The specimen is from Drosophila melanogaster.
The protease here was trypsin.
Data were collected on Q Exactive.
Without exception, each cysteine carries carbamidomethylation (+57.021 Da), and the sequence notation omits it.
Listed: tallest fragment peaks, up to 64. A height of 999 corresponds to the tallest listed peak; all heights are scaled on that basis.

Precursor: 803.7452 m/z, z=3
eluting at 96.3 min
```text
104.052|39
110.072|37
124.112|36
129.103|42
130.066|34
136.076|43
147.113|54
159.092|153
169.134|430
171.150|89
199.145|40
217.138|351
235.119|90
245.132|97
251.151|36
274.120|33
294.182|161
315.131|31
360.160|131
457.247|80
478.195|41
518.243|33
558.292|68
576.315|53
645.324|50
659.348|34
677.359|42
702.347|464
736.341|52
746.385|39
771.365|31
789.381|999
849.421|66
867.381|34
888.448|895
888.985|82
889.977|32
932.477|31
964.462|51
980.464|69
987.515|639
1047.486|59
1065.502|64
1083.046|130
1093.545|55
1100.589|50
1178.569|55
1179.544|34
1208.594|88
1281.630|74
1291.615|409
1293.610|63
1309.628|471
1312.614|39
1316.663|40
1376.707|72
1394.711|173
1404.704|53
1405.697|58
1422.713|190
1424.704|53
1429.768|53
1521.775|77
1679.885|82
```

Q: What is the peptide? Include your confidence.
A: LMDWSPHLLDTIVVSGSTYFK, almost certain

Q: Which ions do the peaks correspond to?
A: 147.11 -> y1, 294.18 -> y2, 457.25 -> y3, 558.29 -> y4, 645.32 -> y5, 702.35 -> y6, 789.38 -> y7, 888.45 -> y8, 987.52 -> y9, 1100.59 -> y10, 1316.66 -> y12, 1429.77 -> y13, 1679.89 -> y15, 888.99 -> y16^2, 1083.05 -> y19^2, 245.13 -> b2, 360.16 -> b3, 867.38 -> b7, 980.46 -> b8, 1093.55 -> b9, 1208.59 -> b10, 1309.63 -> b11, 1422.71 -> b12, 1521.78 -> b13, 129.10 -> y1-H2O, 771.37 -> y7-H2O, 1291.62 -> b11-H2O, 1404.70 -> b12-H2O, 217.14 -> a2, 1281.63 -> a11, 1394.71 -> a12, 171.15 -> internal-VV-CO, 199.15 -> internal-VV, 235.12 -> internal-PH, 251.15 -> internal-HL, 274.12 -> internal-WS, 576.32 -> internal-PHLLD, 677.36 -> internal-PHLLDT, 104.05 -> immonium M, 110.07 -> immonium H, 136.08 -> immonium Y, 159.09 -> immonium W, 1405.70 -> b12-H2O+i